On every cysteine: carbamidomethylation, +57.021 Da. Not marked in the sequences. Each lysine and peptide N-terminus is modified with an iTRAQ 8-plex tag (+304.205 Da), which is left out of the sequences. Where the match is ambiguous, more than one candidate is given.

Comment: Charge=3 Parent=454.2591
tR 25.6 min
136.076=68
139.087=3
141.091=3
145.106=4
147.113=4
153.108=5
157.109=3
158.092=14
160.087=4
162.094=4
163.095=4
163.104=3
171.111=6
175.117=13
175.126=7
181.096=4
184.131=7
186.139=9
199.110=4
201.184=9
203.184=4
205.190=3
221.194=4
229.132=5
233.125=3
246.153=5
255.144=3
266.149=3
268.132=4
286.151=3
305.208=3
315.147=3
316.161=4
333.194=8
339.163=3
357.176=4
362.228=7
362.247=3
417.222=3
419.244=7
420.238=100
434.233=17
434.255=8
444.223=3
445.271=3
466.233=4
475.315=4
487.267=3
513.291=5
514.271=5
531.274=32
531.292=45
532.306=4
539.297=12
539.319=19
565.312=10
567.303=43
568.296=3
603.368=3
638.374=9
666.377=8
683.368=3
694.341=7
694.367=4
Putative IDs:
1. GTYGIVYAGR: speculative
2. GTYGLVYAGR: speculative
The I/L forms fit the peaks equally well.
Assignments (best match):
136.076=68 (imm(Y))
139.087=3 (?)
141.091=3 (?)
145.106=4 (?)
147.113=4 (?)
153.108=5 (?)
157.109=3 (?)
158.092=14 (y1-NH3)
160.087=4 (?)
162.094=4 (?)
163.095=4 (?)
163.104=3 (?)
171.111=6 (?)
175.117=13 (y1)
175.126=7 (?)
181.096=4 (?)
184.131=7 (?)
186.139=9 (?)
199.110=4 (?)
201.184=9 (?)
203.184=4 (?)
205.190=3 (?)
221.194=4 (?)
229.132=5 (?)
233.125=3 (?)
246.153=5 (?)
255.144=3 (?)
266.149=3 (?)
268.132=4 (?)
286.151=3 (y3-NH3)
305.208=3 (tag ion)
315.147=3 (?)
316.161=4 (?)
333.194=8 (?)
339.163=3 (?)
357.176=4 (?)
362.228=7 (b1)
362.247=3 (?)
417.222=3 (?)
419.244=7 (?)
420.238=100 (?)
434.233=17 (?)
434.255=8 (?)
444.223=3 (?)
445.271=3 (b2-H2O)
466.233=4 (y4)
475.315=4 (?)
487.267=3 (?)
513.291=5 (?)
514.271=5 (?)
531.274=32 (?)
531.292=45 (?)
532.306=4 (?)
539.297=12 (?)
539.319=19 (?)
565.312=10 (y5)
567.303=43 (?)
568.296=3 (?)
603.368=3 (?)
638.374=9 (?)
666.377=8 (?)
683.368=3 (b4)
694.341=7 (?)
694.367=4 (?)

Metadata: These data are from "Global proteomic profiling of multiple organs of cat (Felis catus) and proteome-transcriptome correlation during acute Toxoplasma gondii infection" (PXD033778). The sample comes from Felis catus. The sample: time: 7 days post-infection. Proteins were cut into peptides with trypsin. The mass spectrometer used for acquisition was TripleTOF 5600.